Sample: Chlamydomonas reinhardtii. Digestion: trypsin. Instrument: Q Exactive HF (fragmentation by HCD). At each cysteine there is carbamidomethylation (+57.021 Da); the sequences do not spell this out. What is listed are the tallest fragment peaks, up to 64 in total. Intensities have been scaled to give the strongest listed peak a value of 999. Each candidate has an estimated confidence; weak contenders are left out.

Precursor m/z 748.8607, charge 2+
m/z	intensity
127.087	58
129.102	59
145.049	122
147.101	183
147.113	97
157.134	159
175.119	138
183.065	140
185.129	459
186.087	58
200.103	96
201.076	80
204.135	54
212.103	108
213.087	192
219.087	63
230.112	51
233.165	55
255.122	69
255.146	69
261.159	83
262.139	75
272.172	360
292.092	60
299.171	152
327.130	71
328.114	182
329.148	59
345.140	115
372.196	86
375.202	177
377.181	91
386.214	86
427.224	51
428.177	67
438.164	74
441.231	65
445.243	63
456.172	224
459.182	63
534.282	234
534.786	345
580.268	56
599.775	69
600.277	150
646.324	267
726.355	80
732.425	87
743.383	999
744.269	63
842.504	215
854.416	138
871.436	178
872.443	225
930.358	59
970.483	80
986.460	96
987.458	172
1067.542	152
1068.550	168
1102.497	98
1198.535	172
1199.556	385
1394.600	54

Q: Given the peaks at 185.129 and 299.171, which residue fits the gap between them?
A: A difference of 114.042 is observed; it matches asparagine (N), residue mass 114.043.

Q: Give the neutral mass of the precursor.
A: Applying (m/z − 1.00728) × 2 yields 1495.707 Da.

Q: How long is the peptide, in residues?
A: Length: 13 residues.

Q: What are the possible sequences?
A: IANPDDQPPYNPR - 99%

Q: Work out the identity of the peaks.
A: 157.13: a2 | 175.12: y1 | 185.13: b2 | 255.15: y2-NH3 | 272.17: y2 | 299.17: b3 | 327.13: internal NPD | 328.11: internal PDD | 372.20: y6(2+) | 386.21: y3 | 456.17: internal PDDQ | 599.78: y10(2+) | 646.32: y5 | 726.36: y6-NH3 | 743.38: y6 | 854.42: y7-NH3 | 871.44: y7 | 986.46: y8 | 1198.54: y10

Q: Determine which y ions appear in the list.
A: y1, y2, y3, y5, y6, y7, y8 and y10.

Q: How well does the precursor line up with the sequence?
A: That is an error of +0.9 ppm, since the calculated m/z is 748.8601.